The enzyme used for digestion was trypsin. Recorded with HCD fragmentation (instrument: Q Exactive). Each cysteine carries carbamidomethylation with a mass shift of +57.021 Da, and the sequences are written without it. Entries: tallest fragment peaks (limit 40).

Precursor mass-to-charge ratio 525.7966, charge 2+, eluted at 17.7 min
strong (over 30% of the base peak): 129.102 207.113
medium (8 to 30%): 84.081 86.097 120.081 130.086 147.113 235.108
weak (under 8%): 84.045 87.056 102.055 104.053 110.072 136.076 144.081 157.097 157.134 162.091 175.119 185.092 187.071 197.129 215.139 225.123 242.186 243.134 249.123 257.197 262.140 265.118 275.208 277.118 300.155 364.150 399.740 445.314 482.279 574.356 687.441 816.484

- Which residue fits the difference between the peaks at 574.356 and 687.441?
  Gap: 113.085 | Match: leucine or isoleucine (L/I) | Residue mass: 113.084

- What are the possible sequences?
  SFEIEGLKK 99%

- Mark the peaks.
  {"immonium E-H2O": 84.045, "immonium K-NH3": 84.081, "immonium L/I": 86.097, "immonium E": 102.055, "immonium F": 120.081, "y1-H2O": 129.102, "y1-NH3": 130.086, "y1": 147.113, "internal-EG": 187.071, "a2": 207.113, "internal-EI-CO": 215.139, "internal-EI-H2O": 225.123, "b2": 235.108, "internal-LK": 242.186, "internal-EI": 243.134, "internal-FE-CO": 249.123, "y2-H2O": 257.197, "y2": 275.208, "internal-FE": 277.118, "internal-IEG": 300.155, "b3": 364.150, "y7-H2O^2": 399.740, "y4": 445.314, "y8^2": 482.279, "y5": 574.356, "y6": 687.441, "y7": 816.484}

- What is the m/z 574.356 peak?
  m/z 574.356 represents y5, namely the last 5 residues (EGLKK), charge 1+.